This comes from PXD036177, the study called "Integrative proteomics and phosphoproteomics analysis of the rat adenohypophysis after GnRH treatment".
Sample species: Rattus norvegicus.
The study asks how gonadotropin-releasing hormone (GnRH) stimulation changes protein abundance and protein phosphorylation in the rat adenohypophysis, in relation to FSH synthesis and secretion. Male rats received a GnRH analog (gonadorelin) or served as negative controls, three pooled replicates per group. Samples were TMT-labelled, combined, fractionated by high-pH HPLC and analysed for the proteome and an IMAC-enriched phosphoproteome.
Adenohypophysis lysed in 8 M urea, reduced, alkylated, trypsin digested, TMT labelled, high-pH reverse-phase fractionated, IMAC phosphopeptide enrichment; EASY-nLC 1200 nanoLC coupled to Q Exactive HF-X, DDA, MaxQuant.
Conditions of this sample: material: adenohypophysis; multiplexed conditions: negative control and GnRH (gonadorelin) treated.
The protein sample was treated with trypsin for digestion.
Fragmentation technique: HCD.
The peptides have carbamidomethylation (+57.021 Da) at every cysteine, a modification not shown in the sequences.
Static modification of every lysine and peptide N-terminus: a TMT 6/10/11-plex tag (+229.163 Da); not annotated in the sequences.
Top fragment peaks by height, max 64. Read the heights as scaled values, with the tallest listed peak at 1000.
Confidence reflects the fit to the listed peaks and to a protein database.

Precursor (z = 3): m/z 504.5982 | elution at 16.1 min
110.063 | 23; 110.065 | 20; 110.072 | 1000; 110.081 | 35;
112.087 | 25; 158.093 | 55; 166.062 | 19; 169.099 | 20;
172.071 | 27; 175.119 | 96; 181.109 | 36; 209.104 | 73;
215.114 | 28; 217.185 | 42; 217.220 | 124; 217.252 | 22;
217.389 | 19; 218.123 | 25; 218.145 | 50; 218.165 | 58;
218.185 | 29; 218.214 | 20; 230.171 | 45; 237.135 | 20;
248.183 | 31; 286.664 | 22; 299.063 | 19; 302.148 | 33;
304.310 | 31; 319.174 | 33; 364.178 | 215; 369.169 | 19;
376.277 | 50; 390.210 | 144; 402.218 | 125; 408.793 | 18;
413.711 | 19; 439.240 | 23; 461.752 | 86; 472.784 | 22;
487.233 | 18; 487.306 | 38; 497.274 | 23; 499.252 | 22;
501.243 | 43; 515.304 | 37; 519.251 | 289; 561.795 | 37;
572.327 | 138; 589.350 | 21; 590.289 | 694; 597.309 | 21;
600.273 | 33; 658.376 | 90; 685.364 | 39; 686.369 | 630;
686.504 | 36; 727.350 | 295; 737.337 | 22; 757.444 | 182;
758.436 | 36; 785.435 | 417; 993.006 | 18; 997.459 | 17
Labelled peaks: immonium H (110.07), y6 (590.29), b5 (686.37), b6 (785.44), y7 (727.35), y5 (519.25), y7++ (364.18), a6 (757.44), y4 (390.21), b4 (572.33), b2 (402.22), y1 (175.12), a5 (658.38), b7++ (461.75), internal HA (209.10), y1-NH3 (158.09), cleaved tag (230.17), y5-H2O (501.24), a3 (487.31), b3 (515.30), b9++ (561.80), internal HA-CO (181.11), y3 (319.17), y3-NH3 (302.15), y2-NH3 (215.11), internal GN (172.07), immonium R-NH3 (112.09), b8++ (497.27), b10++ (597.31), internal VH (237.14), y8++ (413.71)
ID: GDLGNVHAEASGR
Probability correct: 0.99
Also possible: -
Modified residues: only the fixed ones
Molecular formula: C59[13C]4H103N20[15N]O22
Calculated monoisotopic mass: 1510.7691 Da
Share of listed intensity explained: 83%
Bonds covered: 10 of 12
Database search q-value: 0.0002
Protein match: Copper chaperone for superoxide dismutase (Ccs, Q9JK72)
Residues: 166-178
Species: Rattus norvegicus
Order not fixed by the main ion series: G1-D2, S11-G12